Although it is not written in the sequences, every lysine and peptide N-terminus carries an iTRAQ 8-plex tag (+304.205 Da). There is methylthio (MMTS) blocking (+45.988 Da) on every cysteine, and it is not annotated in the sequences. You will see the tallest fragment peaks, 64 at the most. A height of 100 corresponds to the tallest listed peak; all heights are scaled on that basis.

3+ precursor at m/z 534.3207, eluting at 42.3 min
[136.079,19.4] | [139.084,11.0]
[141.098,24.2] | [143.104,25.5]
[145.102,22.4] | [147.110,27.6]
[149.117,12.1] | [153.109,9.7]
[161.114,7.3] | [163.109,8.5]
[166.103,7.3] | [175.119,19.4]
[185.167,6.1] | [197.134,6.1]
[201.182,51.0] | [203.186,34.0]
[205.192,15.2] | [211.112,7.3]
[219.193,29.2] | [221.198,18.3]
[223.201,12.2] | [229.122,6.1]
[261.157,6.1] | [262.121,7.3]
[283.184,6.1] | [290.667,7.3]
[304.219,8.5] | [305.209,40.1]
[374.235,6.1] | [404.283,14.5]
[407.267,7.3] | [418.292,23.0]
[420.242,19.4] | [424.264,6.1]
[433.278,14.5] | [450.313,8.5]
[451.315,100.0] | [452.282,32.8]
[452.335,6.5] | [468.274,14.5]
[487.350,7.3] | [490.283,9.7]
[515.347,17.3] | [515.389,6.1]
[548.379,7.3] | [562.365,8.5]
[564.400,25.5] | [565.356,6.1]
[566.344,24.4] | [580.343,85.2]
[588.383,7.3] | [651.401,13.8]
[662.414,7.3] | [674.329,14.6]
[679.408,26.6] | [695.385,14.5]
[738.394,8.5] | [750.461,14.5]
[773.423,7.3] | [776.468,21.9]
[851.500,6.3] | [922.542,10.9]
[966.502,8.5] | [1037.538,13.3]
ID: FQVATDALK
Confidence in the match: 99%
Chemical formula: C59[13C]14H121N17[15N]2O20; Precursor error: -2.7 ppm; Backbone bonds with an ion: 7 of 8; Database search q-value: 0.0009; Protein: Nuclear mitotic apparatus protein 1 (NUMA1, Q14980); Protein's organism: Homo sapiens; Residues whose order the peaks leave open: A4-T5
Fragment matches:
* 305.21 = intact tag
* 451.32 = y1
* 452.28 = b1
* 564.40 = y2
* 566.34 = y8-H2O(2+)
* 580.34 = b2
* 651.40 = a3
* 679.41 = b3
* 750.46 = y4
* 851.50 = b5
* 922.54 = y6
* 966.50 = b6
* 1037.54 = b7

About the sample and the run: Material from Homo sapiens was analysed. Sample details: strain: Calu-3; material: cells. Proteins were proteolysed with trypsin. Mass spectrometer used: TripleTOF 5600.